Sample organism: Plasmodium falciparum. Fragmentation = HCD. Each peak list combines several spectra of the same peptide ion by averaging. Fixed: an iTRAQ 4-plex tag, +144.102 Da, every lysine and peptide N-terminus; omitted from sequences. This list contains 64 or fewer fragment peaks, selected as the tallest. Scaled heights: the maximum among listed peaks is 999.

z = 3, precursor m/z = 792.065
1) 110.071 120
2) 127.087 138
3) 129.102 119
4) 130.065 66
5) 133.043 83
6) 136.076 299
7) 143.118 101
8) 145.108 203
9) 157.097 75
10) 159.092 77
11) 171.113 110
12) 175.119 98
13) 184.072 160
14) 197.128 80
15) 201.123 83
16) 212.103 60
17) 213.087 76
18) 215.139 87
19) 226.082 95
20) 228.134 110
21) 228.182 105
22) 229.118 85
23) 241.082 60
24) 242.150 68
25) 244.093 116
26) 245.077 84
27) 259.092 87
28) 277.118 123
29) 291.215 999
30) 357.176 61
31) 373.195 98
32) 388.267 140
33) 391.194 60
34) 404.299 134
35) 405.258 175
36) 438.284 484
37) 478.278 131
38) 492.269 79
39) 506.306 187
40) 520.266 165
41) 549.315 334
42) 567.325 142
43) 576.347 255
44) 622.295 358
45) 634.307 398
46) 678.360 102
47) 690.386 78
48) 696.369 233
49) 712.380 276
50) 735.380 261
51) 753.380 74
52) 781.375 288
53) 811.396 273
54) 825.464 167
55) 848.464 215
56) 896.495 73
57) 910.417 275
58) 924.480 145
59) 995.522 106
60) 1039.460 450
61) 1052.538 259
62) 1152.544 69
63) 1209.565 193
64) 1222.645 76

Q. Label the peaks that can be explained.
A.
| m/z | ion |
|---|---|
| 291.215 | y1 +K |
| 438.284 | y2 +F |
| 567.325 | y3 +E |
| 696.369 | y4 +E |
| 811.396 | y5 +D |
| 924.480 | y6 +L |
| 995.522 | y7 +A |
| 1052.538 | y8 +G |
| 1222.645 | y10 +GI |
| 373.195 | b2 +NN |
| 520.266 | b3 +F |
| 634.307 | b4 +N |
| 781.375 | b5 +F |
| 910.417 | b6 +E |
| 1039.460 | b7 +E |
| 1152.544 | b8 +L |
| 1209.565 | b9 +G |
| 549.315 | y3-H2O |
| 678.360 | y4-H2O |
| 492.269 | a3 |
| 753.380 | a5 |
| 143.118 | internal LG-CO |
| 171.113 | internal LG |
| 201.123 | internal LD-CO |
| 228.134 | internal GIG |
| 229.118 | internal LD |
| 241.082 | internal EE-H2O |
| 242.150 | internal IGA |
| 245.077 | internal DE |
| 259.092 | internal EE |
| 277.118 | internal FE |
| 357.176 | internal GALD |
| 145.108 | tag ion |

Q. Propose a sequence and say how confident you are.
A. NNFNFEELGIGALDEEFK
Estimated confidence: secure

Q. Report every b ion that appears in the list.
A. b2, b3, b4, b5, b6, b7, b8 and b9.